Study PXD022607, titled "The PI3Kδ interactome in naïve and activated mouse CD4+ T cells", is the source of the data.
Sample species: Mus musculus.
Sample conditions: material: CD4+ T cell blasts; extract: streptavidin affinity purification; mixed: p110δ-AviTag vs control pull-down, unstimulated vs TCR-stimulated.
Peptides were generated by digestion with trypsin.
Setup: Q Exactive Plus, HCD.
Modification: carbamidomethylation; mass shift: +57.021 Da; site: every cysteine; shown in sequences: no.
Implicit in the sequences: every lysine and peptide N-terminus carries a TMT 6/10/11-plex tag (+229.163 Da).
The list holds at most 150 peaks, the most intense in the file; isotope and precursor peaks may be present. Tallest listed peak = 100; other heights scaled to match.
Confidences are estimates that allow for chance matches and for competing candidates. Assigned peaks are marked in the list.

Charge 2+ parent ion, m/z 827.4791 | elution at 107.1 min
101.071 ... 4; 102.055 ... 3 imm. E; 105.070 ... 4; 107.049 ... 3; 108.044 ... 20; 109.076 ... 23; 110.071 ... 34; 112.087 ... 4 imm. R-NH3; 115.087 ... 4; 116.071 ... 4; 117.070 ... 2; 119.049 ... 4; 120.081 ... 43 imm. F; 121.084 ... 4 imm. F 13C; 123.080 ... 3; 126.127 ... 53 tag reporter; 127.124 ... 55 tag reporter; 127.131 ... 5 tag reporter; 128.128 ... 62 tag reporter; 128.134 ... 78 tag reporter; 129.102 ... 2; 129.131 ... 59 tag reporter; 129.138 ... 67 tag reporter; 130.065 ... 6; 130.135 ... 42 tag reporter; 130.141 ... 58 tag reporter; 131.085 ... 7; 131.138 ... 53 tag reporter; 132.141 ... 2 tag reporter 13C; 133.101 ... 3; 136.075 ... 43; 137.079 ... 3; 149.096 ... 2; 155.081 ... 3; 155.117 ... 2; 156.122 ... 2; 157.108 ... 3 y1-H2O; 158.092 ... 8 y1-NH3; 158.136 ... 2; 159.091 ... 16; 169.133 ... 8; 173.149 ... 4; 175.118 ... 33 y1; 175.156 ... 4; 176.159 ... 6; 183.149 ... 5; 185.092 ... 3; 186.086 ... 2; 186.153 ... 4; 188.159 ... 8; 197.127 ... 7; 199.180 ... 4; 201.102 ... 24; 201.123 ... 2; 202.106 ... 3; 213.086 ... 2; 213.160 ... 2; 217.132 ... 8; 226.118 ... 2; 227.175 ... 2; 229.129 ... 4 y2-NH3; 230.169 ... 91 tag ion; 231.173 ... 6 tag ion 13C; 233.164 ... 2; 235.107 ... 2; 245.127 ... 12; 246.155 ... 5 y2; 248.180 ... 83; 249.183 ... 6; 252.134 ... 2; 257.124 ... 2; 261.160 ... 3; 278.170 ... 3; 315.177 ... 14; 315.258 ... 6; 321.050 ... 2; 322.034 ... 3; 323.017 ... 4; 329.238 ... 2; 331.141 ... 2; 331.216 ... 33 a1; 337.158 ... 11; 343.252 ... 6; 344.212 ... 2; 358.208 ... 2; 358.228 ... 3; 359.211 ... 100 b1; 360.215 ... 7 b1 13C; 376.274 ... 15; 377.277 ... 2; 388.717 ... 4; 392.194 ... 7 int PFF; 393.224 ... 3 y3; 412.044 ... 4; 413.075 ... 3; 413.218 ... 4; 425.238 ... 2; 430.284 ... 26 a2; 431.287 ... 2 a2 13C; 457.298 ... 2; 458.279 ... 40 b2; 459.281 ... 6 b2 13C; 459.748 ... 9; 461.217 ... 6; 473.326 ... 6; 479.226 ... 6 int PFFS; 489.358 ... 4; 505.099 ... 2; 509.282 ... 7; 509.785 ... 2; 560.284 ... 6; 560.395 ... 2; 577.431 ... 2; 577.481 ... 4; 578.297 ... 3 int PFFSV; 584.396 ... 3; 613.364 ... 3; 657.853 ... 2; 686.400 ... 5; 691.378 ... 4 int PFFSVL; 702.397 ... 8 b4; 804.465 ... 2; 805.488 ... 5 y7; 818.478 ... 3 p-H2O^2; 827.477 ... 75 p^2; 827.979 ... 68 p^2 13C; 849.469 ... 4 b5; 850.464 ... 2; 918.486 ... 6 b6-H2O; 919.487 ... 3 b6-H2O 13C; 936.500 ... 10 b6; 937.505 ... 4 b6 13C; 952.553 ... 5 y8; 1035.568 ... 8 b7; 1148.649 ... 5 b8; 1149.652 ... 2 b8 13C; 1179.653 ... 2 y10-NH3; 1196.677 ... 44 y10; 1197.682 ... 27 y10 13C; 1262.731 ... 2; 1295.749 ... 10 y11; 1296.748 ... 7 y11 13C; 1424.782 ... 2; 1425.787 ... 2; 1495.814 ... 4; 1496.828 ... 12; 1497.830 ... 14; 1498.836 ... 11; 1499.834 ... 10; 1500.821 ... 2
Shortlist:
1) EVPFFSVLLFAR, 0.99
Mass error: -3.4 ppm
Source protein: Ubiquitin thioesterase otulin (Otulin, Q3UCV8)
Position in protein: 252-263
Species: Mus musculus
Observed mass: 1652.944 Da
Order taken from the database: P3-F4